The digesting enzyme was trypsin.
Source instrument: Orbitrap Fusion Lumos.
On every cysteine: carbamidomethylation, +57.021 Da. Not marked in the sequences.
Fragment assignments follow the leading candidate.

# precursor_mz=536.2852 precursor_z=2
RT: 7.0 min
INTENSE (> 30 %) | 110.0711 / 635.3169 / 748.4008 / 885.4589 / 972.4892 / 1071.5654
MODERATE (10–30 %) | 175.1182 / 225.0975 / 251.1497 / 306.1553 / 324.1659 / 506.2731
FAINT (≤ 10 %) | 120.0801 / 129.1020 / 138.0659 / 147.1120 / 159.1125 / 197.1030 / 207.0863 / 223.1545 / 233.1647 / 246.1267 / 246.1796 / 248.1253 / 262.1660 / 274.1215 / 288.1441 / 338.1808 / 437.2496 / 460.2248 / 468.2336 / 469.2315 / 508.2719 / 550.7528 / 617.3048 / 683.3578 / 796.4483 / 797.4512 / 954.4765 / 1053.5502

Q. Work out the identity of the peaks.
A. 175.1182: y1 | 506.2731: y4 | 635.3169: y5 | 748.4008: y6 | 885.4589: y7 | 972.4892: y8 | 324.1659: b3 | 437.2496: b4 | 617.3048: y5-H2O | 954.4765: y8-H2O | 306.1553: b3-H2O | 159.1125: a2 | 1071.5654: precursor | 197.1030: int SH-CO | 207.0863: int SH-H2O | 223.1545: int HL-CO | 225.0975: int SH | 251.1497: int HL | 338.1808: int SHL | 110.0711: imm(H)

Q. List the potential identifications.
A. VSHLESMLR [99%]